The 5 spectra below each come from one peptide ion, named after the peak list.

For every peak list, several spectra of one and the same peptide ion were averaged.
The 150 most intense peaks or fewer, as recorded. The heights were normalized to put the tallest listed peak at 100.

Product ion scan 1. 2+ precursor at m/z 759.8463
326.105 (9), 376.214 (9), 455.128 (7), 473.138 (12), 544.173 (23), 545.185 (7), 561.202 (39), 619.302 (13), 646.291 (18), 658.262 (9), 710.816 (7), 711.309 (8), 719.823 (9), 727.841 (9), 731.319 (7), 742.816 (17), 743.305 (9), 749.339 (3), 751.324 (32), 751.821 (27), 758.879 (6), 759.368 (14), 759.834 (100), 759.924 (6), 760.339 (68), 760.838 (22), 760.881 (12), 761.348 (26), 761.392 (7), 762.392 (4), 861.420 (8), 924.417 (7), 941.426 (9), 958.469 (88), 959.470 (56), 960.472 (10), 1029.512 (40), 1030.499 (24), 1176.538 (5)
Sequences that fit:
1. NNNM[Oxidation]APLEENTQK	very high, 99%
Peak annotations: 376.214 (y3 +TQK), 619.302 (y5 +EN), 861.420 (y7 +LE), 958.469 (y8 +P), 1029.512 (y9 +A), 1176.538 (y10 +M[Oxidation]), 561.202 (b5), 658.262 (b6 +P), 731.319 (y6-NH3), 326.105 (b3-NH3), 473.138 (b4-NH3), 544.173 (b5-NH3), 727.841 (prec-CH4SO 2+), 751.324 (prec-NH3 2+), 759.834 (prec 2+), 545.185 (b5-NH3 isotope), 751.821 (prec-NH3 2+ isotope), 760.339 (prec 2+ isotope), 760.838 (prec 2+ 2nd isotope), 761.348 (prec 2+ 3rd isotope), 959.470 (y8 isotope), 960.472 (y8 2nd isotope), 1030.499 (y9 isotope)

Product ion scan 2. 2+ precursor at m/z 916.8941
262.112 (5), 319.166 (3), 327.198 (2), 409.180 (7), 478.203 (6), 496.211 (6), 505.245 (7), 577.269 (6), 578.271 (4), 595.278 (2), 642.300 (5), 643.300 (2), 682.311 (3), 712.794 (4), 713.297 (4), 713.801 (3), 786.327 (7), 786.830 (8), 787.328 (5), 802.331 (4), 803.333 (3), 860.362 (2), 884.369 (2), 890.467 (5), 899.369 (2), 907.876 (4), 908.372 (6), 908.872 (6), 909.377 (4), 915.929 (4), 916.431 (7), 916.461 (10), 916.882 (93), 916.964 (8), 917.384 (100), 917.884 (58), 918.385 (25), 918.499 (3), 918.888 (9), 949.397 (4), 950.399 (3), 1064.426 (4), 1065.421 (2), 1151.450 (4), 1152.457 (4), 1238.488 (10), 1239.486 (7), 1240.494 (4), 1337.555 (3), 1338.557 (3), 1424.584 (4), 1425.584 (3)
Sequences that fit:
1. NFFSVSSDFC[Carbamidomethyl]HWGSR	very high, 99%
Peak annotations: 319.166 (y3 +GSR), 505.245 (y4 +W), 642.300 (y5 +H), 802.331 (y6 +C[Carbamidomethyl]), 949.397 (y7 +F), 1064.426 (y8 +D), 1151.450 (y9 +S), 1238.488 (y10 +S), 1337.555 (y11 +V), 1424.584 (y12 +S), 712.794 (y12 2+), 262.112 (b2 +NF), 409.180 (b3 +F), 496.211 (b4 +S), 595.278 (b5 +V), 682.311 (b6 +S), 884.369 (b8 +SD), 478.203 (b4-H2O), 577.269 (b5-H2O), 907.876 (prec-H2O 2+), 908.372 (prec-NH3 2+), 916.882 (prec 2+), 578.271 (b5-H2O isotope), 643.300 (y5 isotope), 713.297 (y12 2+ isotope), 713.801 (y12 2+ 2nd isotope), 803.333 (y6 isotope), 908.872 (prec-NH3 2+ isotope), 909.377 (prec-NH3 2+ 2nd isotope), 917.384 (prec 2+ isotope), 917.884 (prec 2+ 2nd isotope), 918.385 (prec 2+ 3rd isotope), 950.399 (y7 isotope), 1065.421 (y8 isotope), 1152.457 (y9 isotope), 1239.486 (y10 isotope), 1240.494 (y10 2nd isotope), 1338.557 (y11 isotope), 1425.584 (y12 isotope)

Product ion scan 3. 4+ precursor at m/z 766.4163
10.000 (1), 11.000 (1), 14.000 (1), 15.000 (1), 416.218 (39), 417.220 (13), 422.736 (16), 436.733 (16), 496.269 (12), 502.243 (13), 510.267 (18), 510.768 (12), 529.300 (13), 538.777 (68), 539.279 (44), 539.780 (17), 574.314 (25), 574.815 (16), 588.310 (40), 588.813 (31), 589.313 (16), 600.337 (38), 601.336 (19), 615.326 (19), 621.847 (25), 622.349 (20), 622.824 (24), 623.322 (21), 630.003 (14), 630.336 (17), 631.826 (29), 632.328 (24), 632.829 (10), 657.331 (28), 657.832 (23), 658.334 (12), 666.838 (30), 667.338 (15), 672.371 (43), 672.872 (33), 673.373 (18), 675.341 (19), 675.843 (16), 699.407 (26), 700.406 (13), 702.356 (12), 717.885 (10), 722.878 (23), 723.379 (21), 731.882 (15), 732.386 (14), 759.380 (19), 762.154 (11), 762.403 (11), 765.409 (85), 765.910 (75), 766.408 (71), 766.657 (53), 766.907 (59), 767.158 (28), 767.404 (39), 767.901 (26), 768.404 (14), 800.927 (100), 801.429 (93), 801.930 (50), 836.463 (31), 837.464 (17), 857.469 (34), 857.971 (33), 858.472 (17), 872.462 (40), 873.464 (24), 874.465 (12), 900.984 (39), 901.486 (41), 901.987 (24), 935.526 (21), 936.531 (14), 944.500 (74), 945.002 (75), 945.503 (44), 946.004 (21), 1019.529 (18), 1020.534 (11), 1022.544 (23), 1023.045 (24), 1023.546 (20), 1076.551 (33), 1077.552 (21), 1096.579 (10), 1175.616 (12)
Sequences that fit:
1. LNHHLSGLFGVSSLAWTGHLVHVAIPGSR	very high, 99%
Peak annotations: 416.218 (y4), 529.300 (y5 +I), 600.337 (y6 +A), 699.407 (y7 +V), 836.463 (y8 +H), 935.526 (y9 +V), 621.847 (y12 2+ +GHL), 672.371 (y13 2+ +T), 800.927 (y15 2+ +AW), 857.469 (y16 2+ +L), 900.984 (y17 2+ +S), 944.500 (y18 2+ +S), 630.003 (y18 3+), 1022.544 (y20 2+ +GV), 502.243 (b4), 615.326 (b5 +L), 702.356 (b6 +S), 759.380 (b7 +G), 872.462 (b8 +L), 436.733 (b8 2+), 1019.529 (b9 +F), 510.267 (b9 2+), 1076.551 (b10 +G), 538.777 (b10 2+), 1175.616 (b11 +V), 588.310 (b11 2+), 631.826 (b12 2+ +S), 675.341 (b13 2+ +S), 731.882 (b14 2+ +L), 622.824 (b12-H2O 2+), 722.878 (b14-H2O 2+), 762.154 (prec-NH3 4+), 766.408 (prec 4+), 417.220 (y4 isotope), 510.768 (b9 2+ isotope), 539.279 (b10 2+ isotope), 539.780 (b10 2+ 2nd isotope), 588.813 (b11 2+ isotope), 589.313 (b11 2+ 2nd isotope), 601.336 (y6 isotope), 622.349 (y12 2+ isotope), 623.322 (b12-H2O 2+ isotope), 630.336 (y18 3+ isotope), 632.328 (b12 2+ isotope), 632.829 (b12 2+ 2nd isotope), 672.872 (y13 2+ isotope), 673.373 (y13 2+ 2nd isotope), 675.843 (b13 2+ isotope), 700.406 (y7 isotope), 723.379 (b14-H2O 2+ isotope), 732.386 (b14 2+ isotope), 762.403 (prec-NH3 4+ isotope), 766.657 (prec 4+ isotope), 766.907 (prec 4+ 2nd isotope), 767.158 (prec 4+ 3rd isotope), 801.429 (y15 2+ isotope), 801.930 (y15 2+ 2nd isotope), 837.464 (y8 isotope), 857.971 (y16 2+ isotope), 858.472 (y16 2+ 2nd isotope), 873.464 (b8 isotope), 874.465 (b8 2nd isotope), 901.486 (y17 2+ isotope), 901.987 (y17 2+ 2nd isotope), 936.531 (y9 isotope), 945.002 (y18 2+ isotope), 945.503 (y18 2+ 2nd isotope), 946.004 (y18 2+ 3rd isotope), 1020.534 (b9 isotope), 1023.045 (y20 2+ isotope), 1023.546 (y20 2+ 2nd isotope), 1077.552 (b10 isotope)

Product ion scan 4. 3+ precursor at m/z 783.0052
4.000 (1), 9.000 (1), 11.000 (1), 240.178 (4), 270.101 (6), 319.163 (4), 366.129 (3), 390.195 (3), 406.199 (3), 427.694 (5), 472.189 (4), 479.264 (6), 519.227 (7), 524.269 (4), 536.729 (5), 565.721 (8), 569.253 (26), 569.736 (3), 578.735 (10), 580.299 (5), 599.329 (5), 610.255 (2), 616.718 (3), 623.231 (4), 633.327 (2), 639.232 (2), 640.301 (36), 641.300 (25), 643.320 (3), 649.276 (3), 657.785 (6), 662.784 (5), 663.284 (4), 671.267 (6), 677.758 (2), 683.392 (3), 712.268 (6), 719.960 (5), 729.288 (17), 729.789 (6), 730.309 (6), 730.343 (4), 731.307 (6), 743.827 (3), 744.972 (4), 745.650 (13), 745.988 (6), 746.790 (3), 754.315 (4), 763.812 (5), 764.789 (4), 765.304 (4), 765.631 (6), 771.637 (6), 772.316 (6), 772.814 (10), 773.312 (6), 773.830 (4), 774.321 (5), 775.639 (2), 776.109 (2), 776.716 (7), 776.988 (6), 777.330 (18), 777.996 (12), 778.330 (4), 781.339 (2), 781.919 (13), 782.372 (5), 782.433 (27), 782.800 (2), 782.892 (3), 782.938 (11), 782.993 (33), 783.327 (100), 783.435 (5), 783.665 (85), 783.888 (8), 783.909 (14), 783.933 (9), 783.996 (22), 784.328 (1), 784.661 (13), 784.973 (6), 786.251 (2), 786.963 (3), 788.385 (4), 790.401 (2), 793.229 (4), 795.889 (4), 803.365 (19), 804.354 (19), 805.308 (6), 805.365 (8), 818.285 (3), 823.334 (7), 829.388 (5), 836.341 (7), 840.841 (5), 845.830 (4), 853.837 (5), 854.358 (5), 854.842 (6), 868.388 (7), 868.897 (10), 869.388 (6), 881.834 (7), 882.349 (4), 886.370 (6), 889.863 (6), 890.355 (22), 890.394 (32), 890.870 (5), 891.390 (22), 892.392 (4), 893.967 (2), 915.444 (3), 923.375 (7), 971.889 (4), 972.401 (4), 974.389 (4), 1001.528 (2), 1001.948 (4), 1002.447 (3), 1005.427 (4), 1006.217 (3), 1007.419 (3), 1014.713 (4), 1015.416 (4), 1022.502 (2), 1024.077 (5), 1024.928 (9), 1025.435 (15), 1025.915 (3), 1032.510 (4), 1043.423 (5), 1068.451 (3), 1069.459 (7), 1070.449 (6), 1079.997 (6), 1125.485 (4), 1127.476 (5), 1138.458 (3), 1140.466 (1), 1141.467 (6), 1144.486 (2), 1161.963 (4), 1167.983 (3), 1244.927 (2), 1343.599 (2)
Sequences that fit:
1. NPSWRPDSESWDSYAYSGSR	very high, 99%
Peak annotations: 319.163 (y3 +GSR), 406.199 (y4 +S), 569.253 (y5 +Y), 640.301 (y6 +A), 803.365 (y7 +Y), 890.394 (y8 +S), 1005.427 (y9 +D), 805.308 (y14 2+), 853.837 (y15 2+ +P), 1024.928 (y17 2+ +WR), 1068.451 (y18 2+ +S), 744.972 (y19 3+ +P), 1069.459 (b9), 578.735 (b10 2+ +S), 729.288 (b12 2+ +WD), 772.814 (b13 2+ +S), 854.358 (b14 2+ +Y), 889.863 (b15 2+ +A), 1043.423 (b18 2+ +YSG), 836.341 (b7-NH3), 923.375 (b8-NH3), 1138.458 (b10-H2O), 569.736 (b10-H2O 2+), 662.784 (b11-H2O 2+), 763.812 (b13-H2O 2+), 845.830 (b14-NH3 2+), 776.988 (prec-H2O 3+), 777.330 (prec-NH3 3+), 782.993 (prec 3+), 366.129 (DSY internal), 641.300 (y6 isotope), 663.284 (b11-H2O 2+ isotope), 729.789 (b12 2+ isotope), 773.312 (b13 2+ isotope), 804.354 (y7 isotope), 805.365 (y7 2nd isotope), 891.390 (y8 isotope), 892.392 (y8 2nd isotope), 1025.435 (y17 2+ isotope), 1070.449 (b9 isotope)

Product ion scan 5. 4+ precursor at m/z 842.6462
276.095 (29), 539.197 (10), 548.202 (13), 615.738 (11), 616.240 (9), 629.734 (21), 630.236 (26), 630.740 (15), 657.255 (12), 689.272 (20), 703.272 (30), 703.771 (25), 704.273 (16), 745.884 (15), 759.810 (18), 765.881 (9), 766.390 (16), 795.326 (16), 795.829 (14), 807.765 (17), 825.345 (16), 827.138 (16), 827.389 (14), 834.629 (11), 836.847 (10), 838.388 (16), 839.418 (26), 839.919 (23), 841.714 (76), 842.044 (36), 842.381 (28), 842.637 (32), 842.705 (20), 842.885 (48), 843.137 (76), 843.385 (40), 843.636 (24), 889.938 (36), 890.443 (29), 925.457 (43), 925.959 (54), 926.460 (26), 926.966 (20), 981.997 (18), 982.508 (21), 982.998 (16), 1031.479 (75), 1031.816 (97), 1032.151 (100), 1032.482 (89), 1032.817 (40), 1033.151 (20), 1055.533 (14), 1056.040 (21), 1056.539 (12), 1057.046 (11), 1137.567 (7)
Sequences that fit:
1. M[Oxidation]QPGYDHSYYFIATFVDDHIAHHAQFLK	high, 90%
Peak annotations: 765.881 (y13 2+), 839.418 (y14 2+ +F), 889.938 (y15 2+ +T), 925.457 (y16 2+ +A), 981.997 (y17 2+ +I), 1055.533 (y18 2+ +F), 1031.479 (y26 3+), 276.095 (b2 +M[Oxidation]Q), 548.202 (b9 2+), 629.734 (b10 2+ +Y), 703.272 (b11 2+ +F), 759.810 (b12 2+ +I), 795.326 (b13 2+ +A), 539.197 (b9-H2O 2+), 836.847 (b14-H2O 2+), 842.637 (prec 4+), 657.255 (PGYDHS internal), 630.236 (b10 2+ isotope), 630.740 (b10 2+ 2nd isotope), 703.771 (b11 2+ isotope), 704.273 (b11 2+ 2nd isotope), 766.390 (y13 2+ isotope), 795.829 (b13 2+ isotope), 839.919 (y14 2+ isotope), 842.885 (prec 4+ isotope), 843.137 (prec 4+ 2nd isotope), 843.385 (prec 4+ 3rd isotope), 890.443 (y15 2+ isotope), 925.959 (y16 2+ isotope), 926.460 (y16 2+ 2nd isotope), 926.966 (y16 2+ 3rd isotope), 982.508 (y17 2+ isotope), 982.998 (y17 2+ 2nd isotope), 1031.816 (y26 3+ isotope), 1032.151 (y26 3+ 2nd isotope), 1032.482 (y26 3+ 3rd isotope), 1056.040 (y18 2+ isotope), 1056.539 (y18 2+ 2nd isotope), 1057.046 (y18 2+ 3rd isotope)

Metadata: Species of origin: Zea mays. Fragmentation | CID.